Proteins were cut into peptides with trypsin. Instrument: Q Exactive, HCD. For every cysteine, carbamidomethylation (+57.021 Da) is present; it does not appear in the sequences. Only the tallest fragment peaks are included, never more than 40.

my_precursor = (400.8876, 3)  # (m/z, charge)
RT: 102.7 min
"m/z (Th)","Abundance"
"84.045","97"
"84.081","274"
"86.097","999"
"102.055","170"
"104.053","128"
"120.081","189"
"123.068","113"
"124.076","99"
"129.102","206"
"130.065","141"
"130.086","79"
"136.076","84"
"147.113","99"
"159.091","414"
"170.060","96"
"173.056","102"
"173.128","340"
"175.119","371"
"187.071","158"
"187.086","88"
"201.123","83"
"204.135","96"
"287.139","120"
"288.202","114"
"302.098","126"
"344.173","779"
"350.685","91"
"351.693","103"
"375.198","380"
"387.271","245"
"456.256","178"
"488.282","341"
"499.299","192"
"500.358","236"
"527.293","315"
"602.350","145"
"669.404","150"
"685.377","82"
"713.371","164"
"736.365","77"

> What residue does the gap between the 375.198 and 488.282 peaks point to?
Difference 113.084, in line with leucine or isoleucine (L/I) (residue mass 113.084).

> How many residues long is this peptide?
It has 10 residues.

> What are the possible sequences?
RVAEAWLAER [secure]

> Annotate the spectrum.
84.045 -> Imm-E-H2O | 86.097 -> Imm-L/I | 102.055 -> Imm-E | 120.081 -> b2-NH3(2+) | 159.091 -> Imm-W | 175.119 -> y1 | 375.198 -> y3 | 456.256 -> b4 | 488.282 -> y4 | 499.299 -> a5 | 527.293 -> b5 | 685.377 -> a6 | 713.371 -> b6

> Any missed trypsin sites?
1 found, after R1.

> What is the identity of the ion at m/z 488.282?
The annotation at m/z 488.282 is y4, which stands for the last 4 residues (LAER), charge 1+.

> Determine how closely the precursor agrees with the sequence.
By calculation the m/z is 400.8876, which means an error of -0.1 ppm.

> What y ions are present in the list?
y1, y3 and y4.